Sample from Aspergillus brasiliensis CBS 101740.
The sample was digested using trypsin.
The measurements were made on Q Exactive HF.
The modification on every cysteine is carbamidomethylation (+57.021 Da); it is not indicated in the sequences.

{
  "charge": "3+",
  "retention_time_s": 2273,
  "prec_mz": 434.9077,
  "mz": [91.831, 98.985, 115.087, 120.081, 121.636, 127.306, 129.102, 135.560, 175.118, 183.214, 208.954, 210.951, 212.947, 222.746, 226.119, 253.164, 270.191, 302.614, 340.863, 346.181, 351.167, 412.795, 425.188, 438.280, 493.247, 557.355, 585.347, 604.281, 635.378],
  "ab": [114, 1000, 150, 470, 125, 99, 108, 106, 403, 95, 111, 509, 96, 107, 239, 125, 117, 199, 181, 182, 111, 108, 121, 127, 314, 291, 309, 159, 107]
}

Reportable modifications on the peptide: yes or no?
Modifications to report: none.

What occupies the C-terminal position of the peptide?
R = arginine.

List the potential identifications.
1. IRPAFPQFGNR (secure, 99%)

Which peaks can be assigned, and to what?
{"y1": 175.118, "y3": 346.181, "y4": 493.247, "b2": 270.191, "b4": 438.280, "b5": 585.347, "y5-17": 604.281, "y6-17(2+)": 351.167, "b2-17": 253.164, "a5": 557.355, "F immonium": 120.081}

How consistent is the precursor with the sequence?
Error in ppm: +1.5 (calculated m/z 434.9070).